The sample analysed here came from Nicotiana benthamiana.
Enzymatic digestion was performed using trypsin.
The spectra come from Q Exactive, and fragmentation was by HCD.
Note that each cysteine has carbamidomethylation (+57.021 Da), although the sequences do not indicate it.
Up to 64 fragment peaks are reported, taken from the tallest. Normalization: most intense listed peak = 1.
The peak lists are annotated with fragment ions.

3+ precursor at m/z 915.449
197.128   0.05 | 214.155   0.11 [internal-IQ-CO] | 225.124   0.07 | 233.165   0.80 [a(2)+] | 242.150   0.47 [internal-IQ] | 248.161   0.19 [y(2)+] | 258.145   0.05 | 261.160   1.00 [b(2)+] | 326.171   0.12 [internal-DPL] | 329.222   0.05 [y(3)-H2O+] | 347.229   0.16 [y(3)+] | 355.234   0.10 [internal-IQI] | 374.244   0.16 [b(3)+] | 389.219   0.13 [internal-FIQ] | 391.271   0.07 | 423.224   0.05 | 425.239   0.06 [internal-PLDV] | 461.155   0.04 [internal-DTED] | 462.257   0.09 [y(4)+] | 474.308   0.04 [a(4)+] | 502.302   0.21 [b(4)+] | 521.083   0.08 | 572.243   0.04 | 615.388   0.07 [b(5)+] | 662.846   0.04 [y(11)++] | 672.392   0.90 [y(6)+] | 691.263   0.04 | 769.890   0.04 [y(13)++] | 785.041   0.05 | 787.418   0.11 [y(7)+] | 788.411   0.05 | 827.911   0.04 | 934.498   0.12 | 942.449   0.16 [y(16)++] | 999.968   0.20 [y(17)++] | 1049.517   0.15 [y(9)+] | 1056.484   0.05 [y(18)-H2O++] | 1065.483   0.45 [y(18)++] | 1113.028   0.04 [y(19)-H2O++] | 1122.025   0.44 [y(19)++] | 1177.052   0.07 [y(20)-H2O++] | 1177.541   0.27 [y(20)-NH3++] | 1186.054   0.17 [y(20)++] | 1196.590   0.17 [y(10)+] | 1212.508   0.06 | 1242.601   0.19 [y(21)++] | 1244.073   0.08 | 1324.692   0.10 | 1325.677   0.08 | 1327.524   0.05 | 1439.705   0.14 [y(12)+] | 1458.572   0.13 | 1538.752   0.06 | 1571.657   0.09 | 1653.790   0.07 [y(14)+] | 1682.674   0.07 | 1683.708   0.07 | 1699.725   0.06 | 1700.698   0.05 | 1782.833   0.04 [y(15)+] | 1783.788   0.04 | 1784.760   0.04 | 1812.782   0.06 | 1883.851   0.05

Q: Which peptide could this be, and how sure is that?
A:
1. LFIQIMDTEDVDKFDFDPLDVTK | 0.99